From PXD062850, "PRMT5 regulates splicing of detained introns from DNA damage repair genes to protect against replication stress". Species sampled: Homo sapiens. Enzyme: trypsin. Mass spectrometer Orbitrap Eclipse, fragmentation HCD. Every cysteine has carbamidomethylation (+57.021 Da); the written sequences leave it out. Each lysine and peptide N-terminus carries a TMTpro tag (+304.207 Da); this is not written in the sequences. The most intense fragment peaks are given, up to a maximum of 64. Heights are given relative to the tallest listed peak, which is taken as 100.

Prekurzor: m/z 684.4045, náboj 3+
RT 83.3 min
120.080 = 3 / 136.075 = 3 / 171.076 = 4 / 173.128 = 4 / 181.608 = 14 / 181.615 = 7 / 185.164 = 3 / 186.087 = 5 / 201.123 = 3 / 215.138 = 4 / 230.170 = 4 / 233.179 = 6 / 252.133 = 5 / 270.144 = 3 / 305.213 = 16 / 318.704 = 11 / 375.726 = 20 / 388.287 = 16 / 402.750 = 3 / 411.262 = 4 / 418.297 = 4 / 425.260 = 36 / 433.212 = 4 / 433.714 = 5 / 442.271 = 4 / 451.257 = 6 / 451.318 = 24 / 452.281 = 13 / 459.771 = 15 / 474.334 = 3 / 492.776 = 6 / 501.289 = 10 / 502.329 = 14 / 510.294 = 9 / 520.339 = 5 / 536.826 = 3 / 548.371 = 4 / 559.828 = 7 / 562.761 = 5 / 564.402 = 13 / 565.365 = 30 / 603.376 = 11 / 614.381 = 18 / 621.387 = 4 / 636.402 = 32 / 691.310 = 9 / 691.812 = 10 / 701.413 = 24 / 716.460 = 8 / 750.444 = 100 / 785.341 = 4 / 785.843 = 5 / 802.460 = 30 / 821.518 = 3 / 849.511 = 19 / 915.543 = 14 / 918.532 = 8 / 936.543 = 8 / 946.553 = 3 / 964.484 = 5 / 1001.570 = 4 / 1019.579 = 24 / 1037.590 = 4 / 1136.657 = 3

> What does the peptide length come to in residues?
It has 13 residues.

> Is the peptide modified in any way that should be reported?
Modifications to report: none.

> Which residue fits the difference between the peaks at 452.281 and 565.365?
For a gap of 113.084, the match is leucine or isoleucine (L/I), with residue mass 113.084.

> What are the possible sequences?
FLANVSTVLTSKY - firm, 99%

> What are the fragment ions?
* 614.381 = y2
* 701.413 = y3
* 802.460 = y4
* 915.543 = y5
* 452.281 = b1
* 565.365 = b2
* 636.402 = b3
* 750.444 = b4
* 849.511 = b5
* 936.543 = b6
* 1037.590 = b7
* 1136.657 = b8
* 918.532 = b6-H2O
* 1019.579 = b7-H2O
* 821.518 = a5
* 173.128 = int(TV-CO)
* 186.087 = int(AN)
* 201.123 = int(TV)
* 215.138 = int(LT)
* 502.329 = int(SK-H2O)
* 520.339 = int(SK)
* 603.376 = int(TSK-H2O)
* 621.387 = int(TSK)
* 120.080 = Imm-F
* 136.075 = Imm-Y
* 305.213 = whole tag

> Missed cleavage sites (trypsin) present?
1 in total, after K12.

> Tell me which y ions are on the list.
y2, y3, y4 and y5.

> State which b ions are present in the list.
b1, b2, b3, b4, b5, b6, b7 and b8.

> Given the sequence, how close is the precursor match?
The error is -2.1 ppm, given a calculated m/z of 684.4059.